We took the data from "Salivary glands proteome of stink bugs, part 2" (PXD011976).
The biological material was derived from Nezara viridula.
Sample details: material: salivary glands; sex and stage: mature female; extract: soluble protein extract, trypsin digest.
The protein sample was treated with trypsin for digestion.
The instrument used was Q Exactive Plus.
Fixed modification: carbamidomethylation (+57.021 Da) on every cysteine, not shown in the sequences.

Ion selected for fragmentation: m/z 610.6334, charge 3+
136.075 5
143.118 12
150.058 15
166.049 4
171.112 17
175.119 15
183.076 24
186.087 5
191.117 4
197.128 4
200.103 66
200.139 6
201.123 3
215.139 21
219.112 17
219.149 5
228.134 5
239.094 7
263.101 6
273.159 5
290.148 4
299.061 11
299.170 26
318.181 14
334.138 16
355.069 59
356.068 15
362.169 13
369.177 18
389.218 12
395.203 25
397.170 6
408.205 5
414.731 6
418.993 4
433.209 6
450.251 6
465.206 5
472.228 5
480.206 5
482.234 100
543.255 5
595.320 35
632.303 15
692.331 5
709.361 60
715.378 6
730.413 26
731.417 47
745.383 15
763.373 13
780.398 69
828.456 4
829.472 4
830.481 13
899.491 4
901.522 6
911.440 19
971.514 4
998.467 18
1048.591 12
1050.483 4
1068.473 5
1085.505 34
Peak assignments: Y immonium 136.08 | y1 175.12 | b2-17 183.08 | internal AN 186.09 | b2 200.10 | internal QV-28 200.14 | internal LS 201.12 | internal QV 228.13 | internal FD 263.10 | b3 299.17 | internal FDA 334.14 | internal VFD 362.17 | y3 395.20 | internal VFDA 433.21 | y4-17 465.21 | y4 482.23 | y10(2+) 543.26 | y5 595.32 | b6 632.30 | y6-17 692.33 | y6 709.36 | b7 745.38 | y7-17 763.37 | y7 780.40 | y8 911.44 | y9 998.47 | b10 1050.48 | y10-17 1068.47 | y10 1085.51
Putative peptide: AQVFDALSSMANISGYR 0.99
Formula: C79H124N22O26S; Calculated monoisotopic mass: 1828.8778 Da; Share of listed intensity explained: 61%; Cleavages seen: 12 of 16; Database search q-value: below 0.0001; Taxon: Nezara viridula; Neutral mass: 1828.878 Da; Order taken from the database: A1-Q2, F4-A6, G15-Y16